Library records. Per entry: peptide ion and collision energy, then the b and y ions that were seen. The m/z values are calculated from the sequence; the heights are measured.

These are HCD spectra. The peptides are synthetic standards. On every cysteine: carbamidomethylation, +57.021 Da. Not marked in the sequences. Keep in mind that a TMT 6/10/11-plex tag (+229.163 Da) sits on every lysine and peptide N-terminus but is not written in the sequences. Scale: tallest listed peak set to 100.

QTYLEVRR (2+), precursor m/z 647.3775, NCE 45
- 175.1190 = 100 y1
- 331.2201 = 2 y2
- 358.2288 = 21 b1
- 430.2885 = 2 y3
- 459.2765 = 20 b2
- 560.3217 = 2 b7++
- 622.3398 = 32 b3
- 735.4238 = 18 b4
- 864.4664 = 21 b5
- 936.5261 = 2 y7
- 963.5349 = 7 b6

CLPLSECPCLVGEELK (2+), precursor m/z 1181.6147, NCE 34
- 376.2757 = 41 y1
- 390.2009 = 88 b1
- 489.3598 = 25 y2
- 503.2849 = 100 b2
- 600.3377 = 6 b3
- 618.4024 = 22 y3
- 637.3548 = 2 y9++
- 713.4218 = 28 b4
- 717.3701 = 2 y10++
- 747.4450 = 7 y4
- 800.4538 = 17 b5
- 804.4664 = 58 y5
- 903.5349 = 16 y6
- 929.4964 = 27 b6
- 930.4758 = 15 y14++
- 987.0179 = 5 y15++
- 1016.6190 = 6 y7
- 1089.5270 = 26 b7
- 1176.6495 = 3 y8
- 1273.7024 = 31 y9
- 1346.6105 = 4 b9
- 1433.7330 = 9 y10
- 1459.6945 = 4 b10
- 1558.7629 = 5 b11
- 1562.7756 = 3 y11
- 1649.8076 = 4 y12
- 1744.8270 = 1 b13
- 1859.9445 = 6 y14

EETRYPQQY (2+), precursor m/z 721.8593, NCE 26
- 310.1397 = 15 y2
- 359.2128 = 25 b1
- 454.7374 = 10 b5++
- 488.2554 = 53 b2
- 503.2638 = 8 b6++
- 535.2511 = 40 y4
- 567.2931 = 34 b7++
- 589.3031 = 9 b3
- 631.3223 = 100 b8++
- 698.3144 = 27 y5
- 745.4042 = 24 b4
- 955.4632 = 72 y7
- 1084.5059 = 31 y8
- 1133.5789 = 14 b7

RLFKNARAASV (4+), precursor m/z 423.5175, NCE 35
- 118.0863 = 100 y1
- 193.6393 = 72 b1++
- 205.1183 = 91 y2
- 250.1813 = 9 b2++
- 335.2321 = 16 b4+++
- 373.2464 = 53 b5+++
- 386.2713 = 16 b1
- 396.9254 = 62 b6+++
- 448.9591 = 19 b7+++
- 472.6382 = 22 b8+++
- 496.3172 = 28 b9+++
- 503.2936 = 12 y5
- 523.3194 = 44 y8++
- 525.3279 = 28 b10+++
- 574.3307 = 19 y6
- 594.8845 = 19 b6++
- 596.8536 = 31 y9++
- 646.4238 = 9 b3
- 653.3956 = 25 y10++
- 688.3737 = 34 y7

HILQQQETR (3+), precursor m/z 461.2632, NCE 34
- 175.1190 = 18 y1
- 184.1182 = 4 b1++
- 240.6602 = 10 b2++
- 276.1666 = 33 y2
- 297.2023 = 11 b3++
- 331.1668 = 2 y5++
- 361.2315 = 20 b4++
- 367.2291 = 100 b1
- 395.1961 = 1 y6++
- 405.2092 = 19 y3
- 425.2608 = 7 b5++
- 451.7382 = 2 y7++
- 480.3132 = 96 b2
- 489.2901 = 1 b6++
- 533.2678 = 32 y4
- 593.3973 = 48 b3
- 661.3264 = 41 y5
- 721.4558 = 11 b4
- 789.3849 = 29 y6
- 849.5144 = 2 b5
- 902.4690 = 4 y7

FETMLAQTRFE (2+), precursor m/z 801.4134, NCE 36
- 148.0604 = 7 y1
- 295.1288 = 40 y2
- 377.2386 = 57 b1
- 451.2299 = 12 y3
- 498.2526 = 2 y8++
- 506.2812 = 72 b2
- 552.2776 = 17 y4
- 607.3289 = 44 b3
- 654.3526 = 100 b9++
- 680.3362 = 13 y5
- 727.8868 = 25 b10++
- 738.3694 = 86 b4
- 751.3734 = 33 y6
- 851.4534 = 81 b5
- 864.4574 = 24 y7
- 922.4905 = 60 b6
- 995.4979 = 20 y8
- 1050.5492 = 22 b7
- 1096.5455 = 49 y9
- 1151.5968 = 8 b8
- 1225.5881 = 35 y10